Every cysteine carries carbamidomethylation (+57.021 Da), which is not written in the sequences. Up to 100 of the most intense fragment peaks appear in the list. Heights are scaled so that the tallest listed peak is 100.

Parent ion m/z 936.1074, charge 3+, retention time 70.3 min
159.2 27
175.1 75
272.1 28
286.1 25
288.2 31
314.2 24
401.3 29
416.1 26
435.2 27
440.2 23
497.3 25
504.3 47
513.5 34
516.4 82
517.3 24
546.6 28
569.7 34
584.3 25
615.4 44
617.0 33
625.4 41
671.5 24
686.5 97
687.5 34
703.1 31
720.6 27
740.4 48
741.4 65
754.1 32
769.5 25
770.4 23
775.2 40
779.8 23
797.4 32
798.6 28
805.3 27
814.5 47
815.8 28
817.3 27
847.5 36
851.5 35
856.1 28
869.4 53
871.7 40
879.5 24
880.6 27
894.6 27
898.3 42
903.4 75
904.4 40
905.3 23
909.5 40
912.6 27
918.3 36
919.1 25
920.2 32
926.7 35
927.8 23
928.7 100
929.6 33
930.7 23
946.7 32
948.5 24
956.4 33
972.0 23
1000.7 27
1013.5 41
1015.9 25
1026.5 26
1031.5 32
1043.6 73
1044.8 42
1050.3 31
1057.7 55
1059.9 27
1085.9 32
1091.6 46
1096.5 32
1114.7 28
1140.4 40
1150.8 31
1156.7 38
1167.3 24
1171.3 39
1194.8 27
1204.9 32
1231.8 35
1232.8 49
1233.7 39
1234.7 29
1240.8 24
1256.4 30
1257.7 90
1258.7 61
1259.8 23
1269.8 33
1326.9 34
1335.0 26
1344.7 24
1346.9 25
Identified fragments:
* 175.1 = y1+
* 288.2 = y2+
* 401.3 = y3+
* 516.4 = y4+
* 615.4 = y5+
* 686.5 = y6+
* 814.5 = y7+
* 928.7 = y8+
* 1057.7 = y9+
* 1091.6 = y19++
* 286.1 = b2+
* 625.4 = b5+
* 740.4 = b6+
* 869.4 = b7+
* 435.2 = b7++
* 956.4 = b8+
* 1043.6 = b9+
* 1257.7 = b11+
* 1344.7 = b12+
* 1096.5 = b19++
* 1026.5 = b9-NH3+
* 1194.8 = b21-H2O++
* 517.3 = y4+ M+1
* 687.5 = y6+ M+1
* 929.6 = y8+ M+1
* 1044.8 = b9+ M+1
* 1258.7 = b11+ M+1
Potential peptides:
1. REPIEDESSLTSEEM[Oxidation]ENQAVDLLR	0.99
Modified residues: oxidation on M15 | Precursor error: +1.0 ppm | Backbone bonds with an ion: 17 of 23 | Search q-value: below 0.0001 | Organism: Toxoplasma gondii | Measured neutral mass: 2805.300 Da | Order taken from the database: R1-E2, P3-E5, L10-T11, E13-M15

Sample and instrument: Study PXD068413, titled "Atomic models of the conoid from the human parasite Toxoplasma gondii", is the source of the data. Material from Toxoplasma gondii was analysed. For digestion, trypsin was used. For these measurements the instrument was Orbitrap Eclipse. Low-resolution MS/MS; allow 0.5 m/z on fragment masses.